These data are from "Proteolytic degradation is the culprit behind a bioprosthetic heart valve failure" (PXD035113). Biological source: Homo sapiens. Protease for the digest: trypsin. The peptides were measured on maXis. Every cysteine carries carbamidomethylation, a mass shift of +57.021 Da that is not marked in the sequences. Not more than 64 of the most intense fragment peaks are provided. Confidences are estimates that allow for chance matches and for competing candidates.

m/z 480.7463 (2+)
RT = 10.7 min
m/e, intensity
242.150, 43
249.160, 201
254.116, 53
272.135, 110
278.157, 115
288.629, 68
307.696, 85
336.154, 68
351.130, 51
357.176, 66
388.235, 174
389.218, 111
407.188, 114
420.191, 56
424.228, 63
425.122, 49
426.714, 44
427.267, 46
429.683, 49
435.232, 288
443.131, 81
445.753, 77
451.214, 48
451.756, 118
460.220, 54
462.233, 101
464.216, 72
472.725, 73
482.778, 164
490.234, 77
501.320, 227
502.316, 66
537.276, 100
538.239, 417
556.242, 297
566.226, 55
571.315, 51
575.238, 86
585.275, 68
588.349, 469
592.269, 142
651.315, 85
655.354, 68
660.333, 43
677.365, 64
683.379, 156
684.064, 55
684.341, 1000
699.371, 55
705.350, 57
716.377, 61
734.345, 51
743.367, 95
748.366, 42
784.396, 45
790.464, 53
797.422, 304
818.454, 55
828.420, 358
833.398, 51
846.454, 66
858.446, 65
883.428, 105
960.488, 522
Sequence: YIKDYMK 0.95
PTMs: none
Formula: C45H69N9O12S
Error: -0.6 ppm
Share of listed intensity explained: 35%
Ion assignments:
  249.160 a2
  278.157 y2
  538.239 y4-H2O
  556.242 y4
  684.341 y5
  797.422 y6
  960.488 precursor